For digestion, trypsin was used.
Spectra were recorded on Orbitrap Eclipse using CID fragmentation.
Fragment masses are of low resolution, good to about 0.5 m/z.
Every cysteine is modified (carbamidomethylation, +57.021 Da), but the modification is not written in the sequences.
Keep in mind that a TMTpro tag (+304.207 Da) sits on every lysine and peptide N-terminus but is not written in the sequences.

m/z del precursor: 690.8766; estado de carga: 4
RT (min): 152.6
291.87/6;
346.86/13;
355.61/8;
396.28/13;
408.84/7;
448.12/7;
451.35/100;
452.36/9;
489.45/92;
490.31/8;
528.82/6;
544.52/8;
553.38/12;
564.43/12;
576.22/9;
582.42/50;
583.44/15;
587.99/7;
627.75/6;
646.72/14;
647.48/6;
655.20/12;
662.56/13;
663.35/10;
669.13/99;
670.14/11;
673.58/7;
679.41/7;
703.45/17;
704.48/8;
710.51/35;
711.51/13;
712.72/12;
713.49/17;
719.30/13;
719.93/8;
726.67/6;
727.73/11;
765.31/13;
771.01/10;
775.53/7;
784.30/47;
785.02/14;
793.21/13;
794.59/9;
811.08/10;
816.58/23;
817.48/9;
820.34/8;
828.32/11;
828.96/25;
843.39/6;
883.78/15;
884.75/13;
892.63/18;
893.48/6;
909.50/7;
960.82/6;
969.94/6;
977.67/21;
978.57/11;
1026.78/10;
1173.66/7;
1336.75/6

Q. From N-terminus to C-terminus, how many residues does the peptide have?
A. Residue count: 19.

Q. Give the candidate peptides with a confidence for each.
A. LLDGIQDNYTFAQPGIQMK
Match probability: 0.99

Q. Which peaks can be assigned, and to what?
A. 451.35 [y1] | 669.13 [b9²⁺] | 489.45 [y6²⁺] | 582.42 [y2] | 784.30 [b11-H2O²⁺] | 710.51 [y3] | 816.58 [b5] | 977.67 [y6] | 892.63 [b13²⁺] | 703.45 [b4] | 583.44 [y2+i] | 711.51 [y3+i] | 793.21 [b11²⁺] | 719.30 [b10²⁺] | 662.56 [y9²⁺] | 553.38 [y7²⁺] | 564.43 [y2-H2O] | 978.57 [y6+i] | 452.36 [y1+i] | 794.59 [y11²⁺] | 817.48 [b5+i] | 704.48 [b4+i] | 408.84 [b5²⁺] | 1173.66 [b8] | 1336.75 [b9] | 291.87 [y2²⁺]

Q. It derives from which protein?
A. TBC1 domain family member 22A (TBC1D22A, Q8WUA7), residues 370 to 388.

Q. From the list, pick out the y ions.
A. y1, y2, y3, y6, y7, y9 and y11.